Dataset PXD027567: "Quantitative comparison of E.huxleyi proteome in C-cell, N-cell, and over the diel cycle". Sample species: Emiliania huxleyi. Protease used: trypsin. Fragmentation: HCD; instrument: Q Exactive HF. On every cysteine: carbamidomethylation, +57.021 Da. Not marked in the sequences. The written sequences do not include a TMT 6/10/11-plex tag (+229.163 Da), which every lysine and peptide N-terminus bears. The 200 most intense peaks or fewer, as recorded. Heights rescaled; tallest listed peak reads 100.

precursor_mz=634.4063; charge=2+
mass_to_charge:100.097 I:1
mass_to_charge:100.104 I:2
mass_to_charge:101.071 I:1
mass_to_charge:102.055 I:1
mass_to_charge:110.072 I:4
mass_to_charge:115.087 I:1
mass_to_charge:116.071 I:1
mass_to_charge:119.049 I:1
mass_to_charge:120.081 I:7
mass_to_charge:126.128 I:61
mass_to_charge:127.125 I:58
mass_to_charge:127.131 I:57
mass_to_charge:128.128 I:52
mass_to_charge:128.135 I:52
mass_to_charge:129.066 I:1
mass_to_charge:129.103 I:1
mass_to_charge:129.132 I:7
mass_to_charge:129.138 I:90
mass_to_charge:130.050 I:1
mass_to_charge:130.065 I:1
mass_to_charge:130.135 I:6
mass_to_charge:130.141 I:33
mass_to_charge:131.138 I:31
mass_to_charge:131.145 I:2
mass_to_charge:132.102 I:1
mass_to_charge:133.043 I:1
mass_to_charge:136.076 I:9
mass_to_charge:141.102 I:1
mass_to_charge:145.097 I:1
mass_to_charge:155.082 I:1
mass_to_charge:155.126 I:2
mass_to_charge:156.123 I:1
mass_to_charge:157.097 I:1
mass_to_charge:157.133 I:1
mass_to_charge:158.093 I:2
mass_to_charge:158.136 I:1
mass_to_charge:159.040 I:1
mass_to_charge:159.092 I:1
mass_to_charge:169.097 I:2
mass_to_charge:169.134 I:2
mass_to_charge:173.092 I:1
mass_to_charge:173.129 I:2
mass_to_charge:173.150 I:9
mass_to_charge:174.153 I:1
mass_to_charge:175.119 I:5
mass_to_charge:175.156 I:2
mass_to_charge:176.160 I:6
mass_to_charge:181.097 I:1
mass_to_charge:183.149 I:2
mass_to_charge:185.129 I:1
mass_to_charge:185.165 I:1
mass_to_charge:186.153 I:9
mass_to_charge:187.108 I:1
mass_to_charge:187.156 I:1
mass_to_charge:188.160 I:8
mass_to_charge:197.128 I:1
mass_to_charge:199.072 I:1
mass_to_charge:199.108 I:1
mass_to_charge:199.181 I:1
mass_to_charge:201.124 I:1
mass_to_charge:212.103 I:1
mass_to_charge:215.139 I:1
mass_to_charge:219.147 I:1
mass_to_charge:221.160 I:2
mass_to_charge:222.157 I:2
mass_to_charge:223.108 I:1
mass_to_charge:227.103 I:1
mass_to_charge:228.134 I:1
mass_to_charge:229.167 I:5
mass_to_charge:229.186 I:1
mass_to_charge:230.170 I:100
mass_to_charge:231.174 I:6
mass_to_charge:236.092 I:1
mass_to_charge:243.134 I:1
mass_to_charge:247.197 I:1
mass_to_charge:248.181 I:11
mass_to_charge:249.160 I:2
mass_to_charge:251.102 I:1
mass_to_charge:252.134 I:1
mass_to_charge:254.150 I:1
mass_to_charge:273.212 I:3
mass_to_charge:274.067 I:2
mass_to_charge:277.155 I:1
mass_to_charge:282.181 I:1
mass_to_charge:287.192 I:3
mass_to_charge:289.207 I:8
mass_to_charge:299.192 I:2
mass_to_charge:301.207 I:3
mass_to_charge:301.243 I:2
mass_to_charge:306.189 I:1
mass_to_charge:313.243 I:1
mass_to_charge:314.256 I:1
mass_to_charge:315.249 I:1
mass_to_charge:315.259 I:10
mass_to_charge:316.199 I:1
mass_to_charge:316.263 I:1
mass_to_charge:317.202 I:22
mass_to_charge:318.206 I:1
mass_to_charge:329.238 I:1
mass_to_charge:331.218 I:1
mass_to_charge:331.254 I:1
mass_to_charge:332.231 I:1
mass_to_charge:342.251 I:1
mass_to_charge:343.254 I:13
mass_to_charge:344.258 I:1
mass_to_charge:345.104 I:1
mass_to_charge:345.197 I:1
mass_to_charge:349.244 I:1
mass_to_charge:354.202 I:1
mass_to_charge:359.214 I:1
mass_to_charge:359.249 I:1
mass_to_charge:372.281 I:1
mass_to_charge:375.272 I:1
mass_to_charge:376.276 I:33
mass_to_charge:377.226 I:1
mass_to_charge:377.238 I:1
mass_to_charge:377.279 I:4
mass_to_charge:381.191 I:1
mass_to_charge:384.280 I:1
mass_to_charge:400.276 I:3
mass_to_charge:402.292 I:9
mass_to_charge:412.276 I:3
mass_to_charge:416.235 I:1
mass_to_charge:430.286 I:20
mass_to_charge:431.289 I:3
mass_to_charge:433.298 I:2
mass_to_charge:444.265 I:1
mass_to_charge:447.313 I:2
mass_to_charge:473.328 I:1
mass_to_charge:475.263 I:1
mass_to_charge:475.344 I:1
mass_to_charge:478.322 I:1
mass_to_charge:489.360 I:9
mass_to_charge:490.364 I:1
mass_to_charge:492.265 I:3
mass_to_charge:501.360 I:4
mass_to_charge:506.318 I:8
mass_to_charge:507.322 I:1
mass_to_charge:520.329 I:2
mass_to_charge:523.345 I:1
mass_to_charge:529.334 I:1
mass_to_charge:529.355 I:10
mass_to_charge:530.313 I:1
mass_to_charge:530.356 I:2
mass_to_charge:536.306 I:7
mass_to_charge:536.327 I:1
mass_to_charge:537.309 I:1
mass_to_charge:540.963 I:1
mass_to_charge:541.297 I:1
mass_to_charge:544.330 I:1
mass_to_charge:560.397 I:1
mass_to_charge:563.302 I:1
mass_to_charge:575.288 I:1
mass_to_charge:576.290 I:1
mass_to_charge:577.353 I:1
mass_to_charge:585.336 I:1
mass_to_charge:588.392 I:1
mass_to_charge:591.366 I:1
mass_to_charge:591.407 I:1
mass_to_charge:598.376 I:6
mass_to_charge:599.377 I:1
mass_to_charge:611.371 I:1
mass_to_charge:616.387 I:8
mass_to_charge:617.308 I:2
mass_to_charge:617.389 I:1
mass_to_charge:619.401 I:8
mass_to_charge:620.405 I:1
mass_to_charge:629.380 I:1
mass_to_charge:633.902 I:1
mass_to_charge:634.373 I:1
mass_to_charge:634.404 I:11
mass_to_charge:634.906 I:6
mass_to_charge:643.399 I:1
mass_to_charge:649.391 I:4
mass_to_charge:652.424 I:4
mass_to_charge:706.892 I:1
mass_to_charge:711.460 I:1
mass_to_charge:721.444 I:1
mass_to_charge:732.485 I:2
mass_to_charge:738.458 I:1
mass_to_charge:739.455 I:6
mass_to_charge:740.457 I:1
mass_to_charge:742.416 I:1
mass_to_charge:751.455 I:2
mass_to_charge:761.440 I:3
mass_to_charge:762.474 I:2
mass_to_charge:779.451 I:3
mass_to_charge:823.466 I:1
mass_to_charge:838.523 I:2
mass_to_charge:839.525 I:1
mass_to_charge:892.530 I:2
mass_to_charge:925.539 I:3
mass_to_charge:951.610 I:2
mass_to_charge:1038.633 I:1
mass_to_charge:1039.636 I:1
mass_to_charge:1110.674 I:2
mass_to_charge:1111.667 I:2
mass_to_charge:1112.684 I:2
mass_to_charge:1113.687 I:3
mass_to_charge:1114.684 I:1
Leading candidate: SLVSYLK 99%
Modified residues: only the fixed ones | Elemental formula: C54[13C]8H104N10[15N]2O15 | Bonds covered: 6 of 6 | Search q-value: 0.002 | Stretches of unproven order: none
What each peak is: y(1) (376.276); y(2) (489.360); y(3) (652.424); y(4) (739.455); y(5) (838.523); y(6) (951.610); b(1) (317.202); b(2) (430.286); b(3) (529.355); b(4) (616.387); b(5) (779.451); b(6) (892.530); y(1)-NH3 (359.249); y(4)-H2O (721.444); b(2)-H2O (412.276); b(4)-H2O (598.376); b(5)-H2O (761.440); a(1) (289.207); a(2) (402.292); a(3) (501.360); a(4) (588.392); a(5) (751.455); p^2 (634.404); imm Y (136.076); intact tag (230.170); tag reporter (126.128); tag reporter (127.125); tag reporter (127.131); tag reporter (128.128); tag reporter (128.135); tag reporter (129.132); tag reporter (129.138); tag reporter (130.135); tag reporter (130.141); tag reporter (131.138); tag reporter (131.145); intact tag 13C (231.174); b(1) 13C (318.206); y(1) 13C (377.279); b(2) 13C (431.289); y(2) 13C (490.364); b(3) 13C (530.356); b(4)-H2O 13C (599.377); b(4) 13C (617.389); p^2 13C (634.906); y(4) 13C (740.457); y(5) 13C (839.525)